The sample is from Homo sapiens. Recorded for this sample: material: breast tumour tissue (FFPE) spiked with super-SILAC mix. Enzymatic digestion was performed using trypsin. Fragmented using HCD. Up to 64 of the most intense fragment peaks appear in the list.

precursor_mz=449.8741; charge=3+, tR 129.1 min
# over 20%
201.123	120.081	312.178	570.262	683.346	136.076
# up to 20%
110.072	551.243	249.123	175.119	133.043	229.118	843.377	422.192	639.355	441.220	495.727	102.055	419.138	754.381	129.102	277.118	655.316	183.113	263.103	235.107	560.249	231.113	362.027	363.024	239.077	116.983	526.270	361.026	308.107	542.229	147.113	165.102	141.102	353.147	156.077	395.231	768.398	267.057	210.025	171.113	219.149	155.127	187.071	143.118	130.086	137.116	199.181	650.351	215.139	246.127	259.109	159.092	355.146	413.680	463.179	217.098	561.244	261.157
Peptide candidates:
- DLEFC[Carbamidomethyl]LEEHR [confident, 99%]
Chemical formula: C57H86N16O20S
Calculated mass: 1346.5925 Da
Error: +5.9 ppm
Explained intensity: 61%
Backbone bonds with an ion: 8 of 9
Source protein: Liprin-beta-1 (PPFIBP1, Q86W92)
Protein's organism: Homo sapiens
Observed mass: 1346.600 Da
Peaks accounted for: 102.055: immonium E, 110.072: immonium H, 120.081: immonium F, 133.043: immonium C(cam), 175.119: y1, 201.123: a2, 229.118: b2, 249.123: EF-CO internal, 259.109: EF-H2O internal, 277.118: EF internal, 308.107: FC[Carbamidomethyl] internal, 312.178: y2, 413.680: y6-NH3²⁺, 422.192: y6²⁺, 441.220: y3, 495.727: y7²⁺, 551.243: y8-H2O²⁺, 560.249: y8²⁺, 570.262: y4, 683.346: y5, 843.377: y6